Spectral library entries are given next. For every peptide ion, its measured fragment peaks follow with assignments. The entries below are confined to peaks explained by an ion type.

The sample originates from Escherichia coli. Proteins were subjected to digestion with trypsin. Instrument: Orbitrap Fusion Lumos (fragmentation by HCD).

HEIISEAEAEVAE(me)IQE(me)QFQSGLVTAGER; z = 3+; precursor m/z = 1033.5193
  175.119, 207 (y1+)
  201.087, 114 (int(EA))
  300.156, 124 (int(AEV))
  361.184, 443 (y3+)
  432.222, 308 (y4+)
  533.270, 1000 (y5+)
  604.795, 221 (b11++)
  632.339, 306 (y6+)
  640.315, 308 (b12++)
  711.845, 250 (b13++)
  768.388, 161 (b14++)
  802.444, 409 (y8+)
  889.477, 522 (y9+)
  903.945, 163 (b16++)
  909.436, 188 (b8+)
  980.470, 159 (b9+)
  1017.537, 339 (y10+)
  1027.847, 209 (precursor-NH3+++)
  1109.514, 302 (b10+)
  1164.605, 398 (y11+)
  1208.584, 280 (b11+)
  1234.109, 201 (b22++)
  1279.620, 301 (b12+)
  1283.643, 253 (b23++)
  1292.663, 262 (y12+)
  1422.681, 438 (b13+)
  1435.724, 355 (y13+)
  1535.761, 301 (b14+)
  1549.771, 155 (precursor++)
  1563.781, 334 (y14+)
  1663.826, 137 (b15+)
Reliability: very likely, 90%

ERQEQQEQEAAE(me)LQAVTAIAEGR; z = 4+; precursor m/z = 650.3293
  361.185, 188 (y3+)
  432.222, 532 (y4+)
  464.712, 144 (b7++)
  545.306, 592 (y5+)
  593.263, 318 (b9++)
  616.344, 500 (y6+)
  627.349, 243 (y12-H2O++)
  628.781, 346 (b10++)
  664.299, 216 (b11++)
  671.313, 153 (b5+)
  717.392, 1000 (y7+)
  735.829, 328 (b12++)
  792.371, 150 (b13++)
  816.461, 199 (y8+)
  856.401, 214 (b14++)
  887.497, 222 (y9+)
  891.919, 558 (b15++)
  928.415, 134 (b7+)
Reliability: very likely, 90%

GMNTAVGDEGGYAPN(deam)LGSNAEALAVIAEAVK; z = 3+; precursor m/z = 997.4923
  246.182, 47 (y2+)
  317.219, 75 (y3+)
  326.172, 32 (int(PN(deam)L))
  446.262, 124 (y4+)
  457.188, 68 (b5-H2O+)
  475.198, 109 (b5+)
  517.300, 143 (y5+)
  556.257, 99 (b6-H2O+)
  557.240, 55 (b6-NH3+)
  574.267, 173 (b6+)
  584.269, 45 (int(PN(deam)LGSN))
  630.384, 181 (y6+)
  729.453, 267 (y7+)
  746.316, 33 (b8+)
  800.491, 371 (y8+)
  875.358, 32 (b9+)
  875.479, 51 (y18-H2O++)
  875.974, 87 (y18-NH3++)
  884.482, 1000 (y18++)
  913.575, 244 (y9+)
  920.001, 227 (y19++)
  920.501, 326 (y19++ isotope)
  984.612, 313 (y10+)
  991.820, 69 (precursor-NH3+++)
  1058.553, 40 (y22++)
  1113.655, 239 (y11+)
  1134.455, 56 (b12-H2O+)
  1152.466, 154 (b12+)
  1184.692, 122 (y12+)
  1205.494, 155 (b13-H2O+)
  1209.101, 113 (y25++)
  1209.601, 218 (y25++ isotope)
  1223.504, 370 (b13+)
  1258.634, 68 (y26++)
  1259.136, 116 (y26++ isotope)
  1298.736, 51 (y13+)
  1299.738, 65 (y13+ isotope)
  1385.765, 45 (y14+)
  1435.588, 38 (b15+)
  1442.791, 200 (y15+)
  1548.670, 108 (b16+)
  1767.955, 117 (y18+)
Reliability: very likely, 95%